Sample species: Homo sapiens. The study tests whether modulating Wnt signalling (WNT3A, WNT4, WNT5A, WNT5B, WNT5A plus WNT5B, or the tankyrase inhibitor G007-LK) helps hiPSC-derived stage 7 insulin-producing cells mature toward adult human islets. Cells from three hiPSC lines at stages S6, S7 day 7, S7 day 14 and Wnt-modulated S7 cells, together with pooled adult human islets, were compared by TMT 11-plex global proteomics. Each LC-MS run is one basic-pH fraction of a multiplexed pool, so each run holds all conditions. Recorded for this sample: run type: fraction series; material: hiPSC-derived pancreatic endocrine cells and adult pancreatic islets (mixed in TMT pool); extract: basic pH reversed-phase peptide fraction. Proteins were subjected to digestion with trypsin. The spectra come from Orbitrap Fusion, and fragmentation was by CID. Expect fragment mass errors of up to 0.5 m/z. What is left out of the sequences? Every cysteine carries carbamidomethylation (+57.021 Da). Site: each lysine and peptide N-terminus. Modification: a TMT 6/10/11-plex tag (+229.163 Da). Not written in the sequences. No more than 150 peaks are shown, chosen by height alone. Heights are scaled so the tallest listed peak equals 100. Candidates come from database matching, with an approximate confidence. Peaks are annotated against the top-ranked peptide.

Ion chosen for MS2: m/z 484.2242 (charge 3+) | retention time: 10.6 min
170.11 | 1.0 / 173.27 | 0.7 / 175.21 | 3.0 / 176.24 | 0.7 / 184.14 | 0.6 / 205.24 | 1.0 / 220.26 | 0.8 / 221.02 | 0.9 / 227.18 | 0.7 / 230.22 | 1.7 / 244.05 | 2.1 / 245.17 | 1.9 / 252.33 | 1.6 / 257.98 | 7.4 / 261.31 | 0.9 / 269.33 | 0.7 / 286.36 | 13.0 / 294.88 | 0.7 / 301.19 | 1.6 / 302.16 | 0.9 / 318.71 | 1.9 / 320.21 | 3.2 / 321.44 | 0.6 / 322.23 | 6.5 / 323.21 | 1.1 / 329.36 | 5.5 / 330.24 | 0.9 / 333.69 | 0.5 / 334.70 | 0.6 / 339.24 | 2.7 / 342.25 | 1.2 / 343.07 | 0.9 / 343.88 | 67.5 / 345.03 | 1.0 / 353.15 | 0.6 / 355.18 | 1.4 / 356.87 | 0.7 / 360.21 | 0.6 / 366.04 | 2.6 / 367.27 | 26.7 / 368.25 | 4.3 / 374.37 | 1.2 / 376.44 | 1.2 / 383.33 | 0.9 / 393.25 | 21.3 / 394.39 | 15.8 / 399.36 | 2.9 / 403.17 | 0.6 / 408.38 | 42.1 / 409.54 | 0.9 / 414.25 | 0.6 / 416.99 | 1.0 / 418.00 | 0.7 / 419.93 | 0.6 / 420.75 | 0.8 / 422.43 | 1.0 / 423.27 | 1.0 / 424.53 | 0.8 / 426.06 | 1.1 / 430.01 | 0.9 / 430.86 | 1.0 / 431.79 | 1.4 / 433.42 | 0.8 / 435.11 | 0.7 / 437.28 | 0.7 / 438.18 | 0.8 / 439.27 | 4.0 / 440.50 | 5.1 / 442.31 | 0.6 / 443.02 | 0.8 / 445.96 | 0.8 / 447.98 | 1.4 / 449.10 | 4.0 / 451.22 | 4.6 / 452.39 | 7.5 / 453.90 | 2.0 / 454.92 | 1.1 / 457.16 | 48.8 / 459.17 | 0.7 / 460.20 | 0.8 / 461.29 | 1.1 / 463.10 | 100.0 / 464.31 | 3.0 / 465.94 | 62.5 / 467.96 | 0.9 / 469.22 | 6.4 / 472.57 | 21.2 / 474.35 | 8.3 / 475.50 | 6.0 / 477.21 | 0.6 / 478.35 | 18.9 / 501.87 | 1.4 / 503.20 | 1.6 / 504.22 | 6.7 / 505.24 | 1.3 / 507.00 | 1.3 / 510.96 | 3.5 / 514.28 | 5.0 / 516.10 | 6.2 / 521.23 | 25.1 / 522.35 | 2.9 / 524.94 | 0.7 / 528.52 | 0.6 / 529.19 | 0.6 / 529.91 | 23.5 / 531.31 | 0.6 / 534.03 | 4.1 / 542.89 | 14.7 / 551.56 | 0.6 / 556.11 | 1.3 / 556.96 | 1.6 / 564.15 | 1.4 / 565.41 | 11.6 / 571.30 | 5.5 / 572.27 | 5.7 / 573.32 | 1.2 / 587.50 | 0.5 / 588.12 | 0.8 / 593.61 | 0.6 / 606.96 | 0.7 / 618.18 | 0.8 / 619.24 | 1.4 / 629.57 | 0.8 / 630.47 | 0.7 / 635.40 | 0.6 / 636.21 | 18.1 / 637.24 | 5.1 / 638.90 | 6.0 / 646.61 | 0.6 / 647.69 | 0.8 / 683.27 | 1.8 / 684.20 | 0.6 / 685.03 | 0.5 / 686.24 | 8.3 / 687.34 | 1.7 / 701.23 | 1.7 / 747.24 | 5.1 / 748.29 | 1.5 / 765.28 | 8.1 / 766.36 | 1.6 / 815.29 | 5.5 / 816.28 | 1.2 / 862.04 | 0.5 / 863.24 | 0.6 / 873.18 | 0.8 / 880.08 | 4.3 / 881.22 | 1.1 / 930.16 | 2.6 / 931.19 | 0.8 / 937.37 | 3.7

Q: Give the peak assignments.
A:
m/z 175.21: y(1)
m/z 322.23: y(2)
m/z 393.25: y(3)
m/z 521.23: y(4)
m/z 636.21: y(5)
m/z 765.28: y(6)
m/z 937.37: y(8)
m/z 469.22: y(8)++
m/z 542.89: y(9)++
m/z 367.27: b(1)
m/z 514.28: b(2)
m/z 571.30: b(3)
m/z 286.36: b(3)++
m/z 686.24: b(4)
m/z 343.88: b(4)++
m/z 815.29: b(5)
m/z 408.38: b(5)++
m/z 465.94: b(6)++
m/z 529.91: b(7)++
m/z 565.41: b(8)++
m/z 638.90: b(9)++
m/z 504.22: y(4)-NH3
m/z 339.24: a(1)
m/z 478.35: precursor-H2O+++
m/z 368.25: b(1) iso1
m/z 505.24: y(4)-NH3 iso1
m/z 522.35: y(4) iso1
m/z 637.24: y(5) iso1
m/z 687.34: b(4) iso1
m/z 766.36: y(6) iso1
m/z 816.28: b(5) iso1

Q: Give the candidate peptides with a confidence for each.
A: HFGDEDQAM(ox)R 99%